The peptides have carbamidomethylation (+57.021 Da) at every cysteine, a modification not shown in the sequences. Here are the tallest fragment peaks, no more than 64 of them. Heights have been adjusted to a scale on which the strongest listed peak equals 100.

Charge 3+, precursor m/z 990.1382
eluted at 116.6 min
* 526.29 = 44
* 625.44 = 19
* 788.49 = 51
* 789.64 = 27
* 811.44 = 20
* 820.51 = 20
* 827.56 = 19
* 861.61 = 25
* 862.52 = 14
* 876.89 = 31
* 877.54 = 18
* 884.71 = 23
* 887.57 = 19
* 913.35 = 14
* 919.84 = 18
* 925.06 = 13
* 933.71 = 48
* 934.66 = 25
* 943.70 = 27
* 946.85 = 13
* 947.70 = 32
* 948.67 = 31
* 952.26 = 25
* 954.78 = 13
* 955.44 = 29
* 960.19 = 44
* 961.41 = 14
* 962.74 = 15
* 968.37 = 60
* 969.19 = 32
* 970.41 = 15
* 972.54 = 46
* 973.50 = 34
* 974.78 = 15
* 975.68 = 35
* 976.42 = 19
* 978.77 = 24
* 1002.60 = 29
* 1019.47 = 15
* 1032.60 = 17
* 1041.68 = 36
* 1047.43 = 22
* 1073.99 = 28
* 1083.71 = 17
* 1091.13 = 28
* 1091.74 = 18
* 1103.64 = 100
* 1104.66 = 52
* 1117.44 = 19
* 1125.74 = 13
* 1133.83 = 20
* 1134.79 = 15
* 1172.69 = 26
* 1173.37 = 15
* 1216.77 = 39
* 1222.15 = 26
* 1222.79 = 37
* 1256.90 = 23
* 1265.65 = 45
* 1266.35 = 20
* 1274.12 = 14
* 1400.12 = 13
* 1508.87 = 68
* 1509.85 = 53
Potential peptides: {"AVSFSEDSPYPKDSELLTDVYVSYEK": 0.99}
Mods: none
Formula: C134H198N28O48
Theoretical neutral mass: 2967.3913 Da
Precursor error: +0.5 ppm
Matched intensity: 43%
Cleavages seen: 11 of 25
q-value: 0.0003
Protein match: Acetoin:2,6-dichlorophenolindophenol oxidoreductase subunit alpha (acoA, O31404)
Position in protein: 305-330
Protein's organism: Bacillus subtilis
Measured neutral mass: 2967.393 Da
Labelled peaks: {"526.29": "y4+", "625.44": "y5+", "788.49": "y6+", "789.64": "y6+ M+1", "811.44": "b15-H2O++", "820.51": "b15++", "876.89": "b16++", "887.57": "y7+", "933.71": "b17++", "943.70": "y16++", "1002.60": "y8+", "1032.60": "b19-H2O++", "1041.68": "b19++", "1083.71": "b10+", "1091.13": "b20++", "1103.64": "y9+", "1104.66": "y9+ M+1", "1117.44": "y19++", "1172.69": "b21++", "1216.77": "y10+", "1222.15": "b22++", "1256.90": "b23-H2O++", "1265.65": "b23++"}

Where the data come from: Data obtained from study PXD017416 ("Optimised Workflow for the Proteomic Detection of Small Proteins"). Species sampled: Bacillus subtilis subsp. subtilis str. 168. Recorded for this sample: strain: 168 trp+; material: cells; extract: Lys-C digest; method: LTQ Orbitrap Elite, CID. Fragmentation = CID. Fragment masses are of low resolution, good to about 0.5 m/z.